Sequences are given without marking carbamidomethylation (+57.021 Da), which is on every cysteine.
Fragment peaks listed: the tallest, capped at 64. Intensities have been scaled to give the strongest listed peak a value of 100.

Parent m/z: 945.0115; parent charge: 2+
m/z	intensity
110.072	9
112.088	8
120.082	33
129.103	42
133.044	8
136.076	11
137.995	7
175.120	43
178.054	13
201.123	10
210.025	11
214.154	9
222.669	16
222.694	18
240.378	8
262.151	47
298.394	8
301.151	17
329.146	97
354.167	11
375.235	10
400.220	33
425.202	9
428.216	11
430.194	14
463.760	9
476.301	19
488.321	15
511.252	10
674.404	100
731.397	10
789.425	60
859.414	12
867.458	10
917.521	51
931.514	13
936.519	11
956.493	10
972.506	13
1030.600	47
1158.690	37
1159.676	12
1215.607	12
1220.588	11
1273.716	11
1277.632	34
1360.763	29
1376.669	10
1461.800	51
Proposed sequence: VGGDVTSDKLKDWLISR
Match confidence: near certain, 99%
Close rivals: none
Formula: C83H137N23O27 | Monoisotopic mass: 1888.0054 Da | Bonds covered: 13 of 16 | From protein: Leucine--tRNA ligase, mitochondrial (LARS2, Q15031) | Measured neutral mass: 1888.008 Da | Order taken from the database: V1-D4
Interpreted peaks:
  112.088 Imm-R-NH3
  129.103 a2
  175.120 y1
  201.123 int(VT)
  262.151 y2
  301.151 a4
  329.146 b4
  375.235 y3
  400.220 a5
  428.216 b5
  488.321 y4
  511.252 b6-H2O
  674.404 y5
  731.397 y12++
  789.425 y6
  859.414 b9
  917.521 y7
  972.506 b10
  1030.600 y8
  1158.690 y9
  1215.607 b12
  1273.716 y10
  1360.763 y11
  1461.800 y12

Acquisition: The origin of the sample is Homo sapiens. The sample: material: colon tissue; method: LC-MS/MS, Q Exactive HF. The proteins had been digested by trypsin. Peptides were fragmented with HCD.